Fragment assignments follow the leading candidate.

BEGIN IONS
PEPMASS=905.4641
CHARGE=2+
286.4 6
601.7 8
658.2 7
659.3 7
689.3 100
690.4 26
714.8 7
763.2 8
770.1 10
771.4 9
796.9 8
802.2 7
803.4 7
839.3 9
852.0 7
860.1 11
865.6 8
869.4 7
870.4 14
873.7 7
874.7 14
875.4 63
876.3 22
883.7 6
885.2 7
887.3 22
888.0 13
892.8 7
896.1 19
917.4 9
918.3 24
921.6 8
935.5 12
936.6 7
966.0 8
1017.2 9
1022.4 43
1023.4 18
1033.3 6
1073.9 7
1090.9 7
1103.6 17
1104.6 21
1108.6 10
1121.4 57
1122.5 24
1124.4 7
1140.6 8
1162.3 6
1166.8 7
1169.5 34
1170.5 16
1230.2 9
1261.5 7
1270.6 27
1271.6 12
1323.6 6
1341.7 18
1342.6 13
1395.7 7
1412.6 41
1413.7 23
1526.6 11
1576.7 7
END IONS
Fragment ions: y7 689.3; y7 iso1 690.4; y14++ 763.2; b8-NH3 771.4; y8 875.4; y8 iso1 876.3; b9-H2O 917.4; b9-NH3 918.3; b9 935.5; b9 iso1 936.6; y9 1022.4; y9 iso1 1023.4; b10-H2O 1103.6; b10 1121.4; b10 iso1 1122.5; y10 1169.5; y10 iso1 1170.5; y11 1270.6; y11 iso1 1271.6; y12-H2O 1323.6; y12 1341.7; y12 iso1 1342.6; y13-NH3 1395.7; y13 1412.6; y13 iso1 1413.7; b15 1576.7
Proposed sequence: NGLIAATFFWPGSDVSK
Reliability: 99%
PTMs: none; Explained intensity: 65%; Bonds covered: 9 of 16; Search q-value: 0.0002; Protein: Uncharacterized protein (KP509_36G002700, A0A8T2Q9U9); Residues: 209-225; Taxon: Ceratopteris richardii; Neutral mass: 1808.914 Da

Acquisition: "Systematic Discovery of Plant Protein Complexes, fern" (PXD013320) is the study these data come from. The biological material was derived from Ceratopteris richardii. Conditions of this sample: run type: fraction series; material: frond extract; extract: native extract, size exclusion chromatography. The peptides come from proteins digested with trypsin. Analysis was carried out on Orbitrap Fusion. Fragment m/z values are accurate only to about 0.5.